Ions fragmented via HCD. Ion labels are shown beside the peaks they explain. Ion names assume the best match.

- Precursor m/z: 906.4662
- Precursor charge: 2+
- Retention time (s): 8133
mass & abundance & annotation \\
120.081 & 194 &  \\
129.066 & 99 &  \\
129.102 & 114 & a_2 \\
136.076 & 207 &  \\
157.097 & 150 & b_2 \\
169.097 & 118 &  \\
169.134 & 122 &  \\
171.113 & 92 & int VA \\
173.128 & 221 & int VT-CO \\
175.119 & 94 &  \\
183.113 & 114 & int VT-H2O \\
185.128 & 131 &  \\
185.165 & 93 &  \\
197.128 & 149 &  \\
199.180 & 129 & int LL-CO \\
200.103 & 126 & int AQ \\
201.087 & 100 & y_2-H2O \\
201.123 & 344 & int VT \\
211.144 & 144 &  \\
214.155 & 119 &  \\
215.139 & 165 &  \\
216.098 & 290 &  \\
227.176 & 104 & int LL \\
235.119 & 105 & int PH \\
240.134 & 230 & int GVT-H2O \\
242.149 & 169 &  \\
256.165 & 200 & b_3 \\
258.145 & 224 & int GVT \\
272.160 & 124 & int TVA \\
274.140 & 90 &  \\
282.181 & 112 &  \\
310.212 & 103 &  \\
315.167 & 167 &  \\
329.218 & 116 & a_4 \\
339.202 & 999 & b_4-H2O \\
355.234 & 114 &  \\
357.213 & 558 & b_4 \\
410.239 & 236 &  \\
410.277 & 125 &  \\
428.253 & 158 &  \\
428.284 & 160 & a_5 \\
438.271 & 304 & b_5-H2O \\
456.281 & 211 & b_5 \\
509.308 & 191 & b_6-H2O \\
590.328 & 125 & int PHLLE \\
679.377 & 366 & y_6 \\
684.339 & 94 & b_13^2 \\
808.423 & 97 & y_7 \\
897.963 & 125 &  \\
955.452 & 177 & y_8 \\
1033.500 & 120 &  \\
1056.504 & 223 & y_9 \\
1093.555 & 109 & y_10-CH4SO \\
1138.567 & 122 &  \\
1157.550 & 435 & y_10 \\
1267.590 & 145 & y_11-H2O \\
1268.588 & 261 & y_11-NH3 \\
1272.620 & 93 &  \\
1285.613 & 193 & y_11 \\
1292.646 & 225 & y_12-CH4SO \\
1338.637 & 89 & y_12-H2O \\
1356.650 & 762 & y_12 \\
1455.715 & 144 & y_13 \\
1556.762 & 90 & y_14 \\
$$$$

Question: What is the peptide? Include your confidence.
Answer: VGVTVAQTTM[Oxidation]EPHLLEA, probability 99%

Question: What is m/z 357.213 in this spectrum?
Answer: For m/z 357.213, the assignment is b_4: the first 4 residues (VGVT), charge 1+.